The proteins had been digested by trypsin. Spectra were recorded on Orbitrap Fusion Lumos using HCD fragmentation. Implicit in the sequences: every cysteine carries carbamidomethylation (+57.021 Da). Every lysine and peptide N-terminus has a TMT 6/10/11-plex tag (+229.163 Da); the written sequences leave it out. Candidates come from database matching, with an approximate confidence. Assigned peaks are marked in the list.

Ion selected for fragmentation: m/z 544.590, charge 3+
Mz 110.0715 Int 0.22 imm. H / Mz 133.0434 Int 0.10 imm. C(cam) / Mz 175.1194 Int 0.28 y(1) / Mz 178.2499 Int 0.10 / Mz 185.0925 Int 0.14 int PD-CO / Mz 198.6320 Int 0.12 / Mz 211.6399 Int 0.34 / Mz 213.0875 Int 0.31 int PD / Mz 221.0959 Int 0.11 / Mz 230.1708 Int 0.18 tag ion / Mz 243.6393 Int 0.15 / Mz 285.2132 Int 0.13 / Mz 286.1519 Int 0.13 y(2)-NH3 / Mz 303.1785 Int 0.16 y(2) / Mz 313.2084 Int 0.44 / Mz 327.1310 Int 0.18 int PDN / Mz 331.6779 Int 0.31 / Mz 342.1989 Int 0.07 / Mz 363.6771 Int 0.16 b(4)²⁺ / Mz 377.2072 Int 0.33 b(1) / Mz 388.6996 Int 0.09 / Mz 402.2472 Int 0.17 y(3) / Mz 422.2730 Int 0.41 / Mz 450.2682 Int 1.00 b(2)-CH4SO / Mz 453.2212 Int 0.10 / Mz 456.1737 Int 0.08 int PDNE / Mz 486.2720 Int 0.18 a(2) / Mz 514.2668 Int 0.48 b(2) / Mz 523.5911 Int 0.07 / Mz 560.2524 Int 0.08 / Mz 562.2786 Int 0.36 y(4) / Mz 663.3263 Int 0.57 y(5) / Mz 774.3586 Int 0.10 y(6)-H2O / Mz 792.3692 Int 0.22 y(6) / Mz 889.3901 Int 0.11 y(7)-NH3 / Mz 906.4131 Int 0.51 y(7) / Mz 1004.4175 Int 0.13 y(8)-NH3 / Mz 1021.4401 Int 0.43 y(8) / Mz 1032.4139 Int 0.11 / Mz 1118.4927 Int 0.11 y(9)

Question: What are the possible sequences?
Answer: M[Oxidation]HPDNETCVQR 0.99